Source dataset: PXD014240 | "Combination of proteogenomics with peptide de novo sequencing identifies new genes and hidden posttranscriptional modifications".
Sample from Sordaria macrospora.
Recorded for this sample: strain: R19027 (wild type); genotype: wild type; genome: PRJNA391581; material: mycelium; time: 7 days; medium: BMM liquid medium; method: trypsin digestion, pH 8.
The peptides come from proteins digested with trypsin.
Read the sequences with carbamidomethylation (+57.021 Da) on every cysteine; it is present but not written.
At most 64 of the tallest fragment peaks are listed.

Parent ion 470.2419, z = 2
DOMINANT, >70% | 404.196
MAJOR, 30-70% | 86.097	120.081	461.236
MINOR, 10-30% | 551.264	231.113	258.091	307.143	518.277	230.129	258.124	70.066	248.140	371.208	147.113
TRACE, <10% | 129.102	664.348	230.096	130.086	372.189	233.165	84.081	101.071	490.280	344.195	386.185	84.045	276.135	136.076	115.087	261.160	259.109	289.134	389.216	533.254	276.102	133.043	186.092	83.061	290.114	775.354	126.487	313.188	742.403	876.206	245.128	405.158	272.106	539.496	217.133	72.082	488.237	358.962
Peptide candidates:
* QFLFPCK - 99%
Modifications: only the fixed ones | Elemental formula: C45H66N10O10S | Theoretical neutral mass: 938.4684 Da | Error: +0.9 ppm | Share of listed intensity explained: 86% | Cleavages seen: 5 of 6 | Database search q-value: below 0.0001 | Protein: MoaB/Mog domain-containing protein (SMACR_09274, A0A8S8ZH58) | Stretches of unproven order: Q1-F2
Fragment ions: 70.066 is Imm-P | 84.045 is Imm-Q-17 | 84.081 is Imm-K-17 | 86.097 is Imm-L/I | 101.071 is a1 | 120.081 is Imm-F | 129.102 is y1-18 | 130.086 is y1-17 | 133.043 is Imm-C(cam) | 147.113 is y1 | 217.133 is internal FP-28 | 230.096 is internal PC-28 | 233.165 is internal FL-28 | 245.128 is internal FP | 248.140 is a2 | 258.091 is internal PC | 258.124 is b2-18 | 259.109 is b2-17 | 261.160 is internal FL | 276.135 is b2 | 289.134 is y2-18 | 290.114 is y2-17 | 307.143 is y2 | 371.208 is b3-18 | 372.189 is b3-17 | 386.185 is y3-18 | 389.216 is b3 | 404.196 is y3 | 405.158 is internal FPC | 461.236 is precursor-18^2+ | 518.277 is b4-18 | 533.254 is y4-18 | 551.264 is y4 | 664.348 is y5 | 775.354 is b6-18